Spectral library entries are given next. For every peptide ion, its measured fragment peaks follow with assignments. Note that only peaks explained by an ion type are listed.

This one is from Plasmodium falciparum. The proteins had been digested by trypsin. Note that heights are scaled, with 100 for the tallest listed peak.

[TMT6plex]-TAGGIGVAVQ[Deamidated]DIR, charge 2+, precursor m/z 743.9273
- 112.087;3 imm. R-NH3
- 158.092;3 y1-NH3
- 171.112;1 int. GI
- 175.119;25 y1
- 201.123;2 int. VQ[Deamidated]-CO
- 229.118;1 int. VQ[Deamidated]
- 230.170;44 cleaved tag
- 271.176;7 y2-NH3
- 288.202;100 y2
- 303.223;5 a1
- 331.217;10 b1
- 374.260;1 a2
- 402.254;8 b2
- 403.229;4 y3
- 459.277;3 b3
- 516.296;8 b4
- 601.386;5 a5
- 629.382;7 b5
- 686.401;15 b6
- 734.916;2 precursor-H2O^2+
- 757.476;2 a7
- 785.469;11 b7
- 801.449;1 y7
- 856.507;13 b8
- 858.464;4 y8
- 955.577;4 b9
- 971.554;1 y9
- 1084.614;3 b10
- 1085.598;6 y11
- 1156.629;7 y12
- 1199.645;25 b11
P(correct): 99%

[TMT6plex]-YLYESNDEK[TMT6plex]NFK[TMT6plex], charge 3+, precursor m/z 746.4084
- 120.081;2 imm. F
- 136.075;9 imm. Y
- 230.170;100 cleaved tag
- 365.238;9 a1
- 376.275;22 y1
- 393.233;25 b1
- 478.323;6 a2
- 497.824;10 y4^2+
- 506.317;13 b2
- 523.343;9 y2
- 553.342;4 y5-H2O^2+
- 562.346;29 y5^2+
- 619.860;2 y6^2+
- 637.388;8 y3
- 669.380;6 b3
- 720.398;11 y8^2+
- 740.404;6 precursor-H2O^3+
- 784.918;6 y9^2+
- 798.420;7 b4
- 857.937;6 b10^2+
- 866.448;18 y10^2+
- 885.454;2 b5
- 922.987;14 y11^2+
- 931.471;4 b11^2+
- 1114.521;13 b7
P(correct): 99%

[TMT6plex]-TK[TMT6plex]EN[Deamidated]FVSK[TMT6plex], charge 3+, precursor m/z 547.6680
- 120.081;2 imm. F
- 230.170;35 cleaved tag
- 303.222;1 a1
- 331.218;3 b1
- 344.741;2 b2^2+
- 376.275;9 y1
- 409.262;8 b3^2+
- 457.771;1 b4-H2O^2+
- 463.307;12 y2
- 466.776;100 b4^2+
- 540.309;4 b5^2+
- 541.663;1 precursor-H2O^3+
- 562.375;6 y3
- 589.841;2 b6^2+
- 709.443;47 y4
- 824.469;4 y5
- 932.541;3 b4
- 953.513;1 y6
P(correct): 99%

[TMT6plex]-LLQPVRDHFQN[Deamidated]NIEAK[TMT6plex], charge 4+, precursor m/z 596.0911
- 101.071;20 imm. Q
- 102.055;10 imm. E
- 110.071;44 imm. H
- 120.081;72 imm. F
- 230.077;11 int. N[Deamidated]N
- 230.170;59 cleaved tag
- 315.259;7 a1
- 343.253;19 b1
- 376.275;74 y1
- 396.907;6 b8^3+
- 445.930;7 b9^3+
- 447.312;100 y2
- 456.338;17 b2
- 488.615;24 b10^3+
- 526.326;53 b7^2+
- 526.958;14 b11^3+
- 558.346;21 y3-H2O
- 564.972;13 b12^3+
- 576.355;87 y3
- 584.397;18 b3
- 586.341;16 b8-NH3^2+
- 668.390;37 b9^2+
- 689.439;15 y4
- 732.418;36 b10^2+
- 789.933;18 b11^2+
- 803.483;7 y5
- 837.947;15 b12-H2O^2+
- 838.441;18 b12-NH3^2+
- 846.953;41 b12^2+
- 918.507;6 y6
- 1051.645;6 b7
P(correct): 90%
Not ruled out: [TMT6plex]-LLQPVRDHFQNN[Deamidated]IEAK[TMT6plex] (5%)

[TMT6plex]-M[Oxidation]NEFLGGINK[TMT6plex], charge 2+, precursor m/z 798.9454
- 230.170;24 cleaved tag
- 376.275;6 y1
- 377.205;2 b1
- 427.249;2 b2-CH4SO
- 490.318;7 y2
- 556.292;6 b3-CH4SO
- 603.402;1 y3
- 620.290;1 b3
- 660.423;3 y4
- 703.359;6 b4-CH4SO
- 717.444;10 y5
- 766.944;100 precursor-CH4SO^2+
- 767.358;1 b4
- 816.443;5 b5-CH4SO
- 830.528;5 y6
- 873.464;2 b6-CH4SO
- 930.487;4 b7-CH4SO
- 977.596;4 y7
- 1043.568;3 b8-CH4SO
- 1106.642;1 y8
- 1157.613;2 b9-CH4SO
- 1220.682;3 y9
P(correct): 99%